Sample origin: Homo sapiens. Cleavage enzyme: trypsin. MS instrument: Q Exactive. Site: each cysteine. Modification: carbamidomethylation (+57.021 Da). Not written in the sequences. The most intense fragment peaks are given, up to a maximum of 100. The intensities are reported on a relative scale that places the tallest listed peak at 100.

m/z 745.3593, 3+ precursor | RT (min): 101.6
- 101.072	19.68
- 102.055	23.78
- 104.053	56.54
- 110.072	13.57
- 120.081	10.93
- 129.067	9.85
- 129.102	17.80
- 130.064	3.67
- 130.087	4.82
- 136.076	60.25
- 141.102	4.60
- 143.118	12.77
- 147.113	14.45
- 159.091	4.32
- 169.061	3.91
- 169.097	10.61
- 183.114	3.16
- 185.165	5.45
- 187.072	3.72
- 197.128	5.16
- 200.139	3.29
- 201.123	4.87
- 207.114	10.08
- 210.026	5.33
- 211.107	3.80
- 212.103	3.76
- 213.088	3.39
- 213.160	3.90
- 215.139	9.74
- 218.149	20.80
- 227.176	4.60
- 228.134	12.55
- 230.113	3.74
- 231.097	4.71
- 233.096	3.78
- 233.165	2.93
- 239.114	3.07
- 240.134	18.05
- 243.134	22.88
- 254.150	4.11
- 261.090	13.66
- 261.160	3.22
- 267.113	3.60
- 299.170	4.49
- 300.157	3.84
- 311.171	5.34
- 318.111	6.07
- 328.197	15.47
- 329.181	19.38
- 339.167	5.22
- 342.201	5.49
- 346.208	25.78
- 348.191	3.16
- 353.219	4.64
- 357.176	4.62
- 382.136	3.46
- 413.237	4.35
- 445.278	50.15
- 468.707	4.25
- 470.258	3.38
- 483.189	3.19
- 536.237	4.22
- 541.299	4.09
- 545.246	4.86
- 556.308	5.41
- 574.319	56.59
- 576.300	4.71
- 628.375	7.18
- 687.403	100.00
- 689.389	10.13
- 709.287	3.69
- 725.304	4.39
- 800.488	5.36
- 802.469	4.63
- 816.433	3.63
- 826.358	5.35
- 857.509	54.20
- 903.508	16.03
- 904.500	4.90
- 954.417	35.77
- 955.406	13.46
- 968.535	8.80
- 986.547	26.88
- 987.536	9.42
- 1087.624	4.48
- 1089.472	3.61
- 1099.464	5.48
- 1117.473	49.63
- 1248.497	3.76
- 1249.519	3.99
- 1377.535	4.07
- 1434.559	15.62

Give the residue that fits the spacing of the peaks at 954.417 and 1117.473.
They sit 163.056 apart, and that matches tyrosine (Y) (residue mass 163.063).

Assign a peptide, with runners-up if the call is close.
1. GATELTHEDYMEGILEVQAK | 99%

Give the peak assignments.
101.072 [a(2)], 102.055 [imm. E], 104.053 [imm. M], 110.072 [imm. H], 129.067 [b(2)], 129.102 [y(1)-18], 130.087 [y(1)-17], 136.076 [imm. Y], 147.113 [y(1)], 169.061 [internal EG-18], 187.072 [internal EG], 197.128 [internal LT-18], 200.139 [y(2)-18], 201.123 [y(2)-17], 212.103 [b(3)-18], 213.088 [internal TE-18], 215.139 [internal LT], 218.149 [y(2)], 227.176 [internal IL], 228.134 [internal VQ], 230.113 [b(3)], 231.097 [internal TE], 233.096 [internal ME-28], 239.114 [internal TH], 243.134 [internal EL], 261.090 [internal ME], 299.170 [internal VQA], 300.157 [internal EGI], 318.111 [internal MEG], 328.197 [y(3)-18], 329.181 [y(3)-17], 339.167 [internal EVQ-18], 342.201 [internal LEV], 346.208 [y(3)], 357.176 [internal EVQ], 382.136 [internal HED], 413.237 [internal EGIL], 445.278 [y(4)], 468.707 [b(9)-18^2+], 470.258 [internal LEVQ], 556.308 [y(5)-18], 574.319 [y(5)], 687.403 [y(6)], 800.488 [y(7)], 857.509 [y(8)], 954.417 [b(9)], 968.535 [y(9)-18], 986.547 [y(9)], 1099.464 [b(10)-18], 1117.473 [b(10)]

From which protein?
26S proteasome regulatory subunit 6A (PSMC3, P17980), residues 411 to 430.